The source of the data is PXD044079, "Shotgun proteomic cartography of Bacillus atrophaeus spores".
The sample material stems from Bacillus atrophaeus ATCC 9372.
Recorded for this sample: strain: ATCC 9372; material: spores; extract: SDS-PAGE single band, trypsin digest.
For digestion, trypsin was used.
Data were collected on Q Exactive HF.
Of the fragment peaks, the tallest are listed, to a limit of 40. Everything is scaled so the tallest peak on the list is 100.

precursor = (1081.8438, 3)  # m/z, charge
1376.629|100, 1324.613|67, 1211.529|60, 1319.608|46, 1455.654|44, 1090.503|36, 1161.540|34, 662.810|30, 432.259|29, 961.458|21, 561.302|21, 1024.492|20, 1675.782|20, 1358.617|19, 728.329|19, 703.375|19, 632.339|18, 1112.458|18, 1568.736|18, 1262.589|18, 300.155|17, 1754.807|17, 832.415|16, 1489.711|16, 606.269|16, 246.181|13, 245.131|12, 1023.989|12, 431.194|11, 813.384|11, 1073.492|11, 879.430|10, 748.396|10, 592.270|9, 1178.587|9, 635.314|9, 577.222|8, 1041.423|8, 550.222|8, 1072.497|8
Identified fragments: y2 at 246.181, y3 at 432.259, y4 at 561.302, y5 at 632.339, y6 at 703.375, y7 at 832.415, y8 at 961.458, y9 at 1090.503, y10 at 1161.540, y11 at 1262.589, y12 at 1319.608, y13 at 1376.629, y14 at 1489.711, y16 at 1675.782, b5 at 577.222, b9 at 1041.423, b10 at 1112.458, b11 at 1211.529, b11++ at 606.269, b12 at 1324.613, b12++ at 662.810, b13 at 1455.654, b13++ at 728.329, b14 at 1568.736, b15++ at 813.384, b16 at 1754.807, y9-H2O at 1072.497, y13-H2O at 1358.617, int IM at 245.131, int IGE at 300.155, int MIGE at 431.194, int PETHAV at 635.314
Rank 1: AFNEDPETHAVIMIGEIGGTAEEEAAEWVK
Confidence in the match: 99%
Runners-up: nothing close
Precursor error: +0.6 ppm
Order not fixed by the main ion series: A1-D5, P6-H9, V29-K30